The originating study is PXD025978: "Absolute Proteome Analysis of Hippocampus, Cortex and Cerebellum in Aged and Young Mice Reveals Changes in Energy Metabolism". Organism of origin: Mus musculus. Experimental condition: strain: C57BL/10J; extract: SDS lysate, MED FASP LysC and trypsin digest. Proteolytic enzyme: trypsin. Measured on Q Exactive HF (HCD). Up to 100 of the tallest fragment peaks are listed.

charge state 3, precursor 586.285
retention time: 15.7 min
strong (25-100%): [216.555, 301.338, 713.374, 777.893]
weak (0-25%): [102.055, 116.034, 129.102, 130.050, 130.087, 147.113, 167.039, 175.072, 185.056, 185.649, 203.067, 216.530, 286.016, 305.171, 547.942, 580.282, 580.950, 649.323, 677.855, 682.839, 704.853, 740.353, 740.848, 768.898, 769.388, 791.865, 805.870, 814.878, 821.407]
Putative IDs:
1) DSEAELQRRHEQMK | 90%
Modifications: none | Monoisotopic mass: 1755.8322 Da | Backbone bonds with an ion: 6 of 13 | From protein: Septin-7 (Septin7, O55131) | Location: 373-386 | Protein's organism: Mus musculus | Observed mass: 1755.833 Da | Residues whose order the peaks leave open: E5-Q12
Peak identities: imm(E) = 102.055, y1-H2O = 129.102, y1-NH3 = 130.087, y1 = 147.113, a2 = 175.072, b2-H2O = 185.056, b2 = 203.067, y13+++ = 547.942, precursor-H2O+++ = 580.282, y10++ = 677.855, y11++ = 713.374, b12++ = 740.353, b12++ 13C = 740.848, y12-NH3++ = 769.388, y12++ = 777.893, b13++ = 805.870, y13++ = 821.407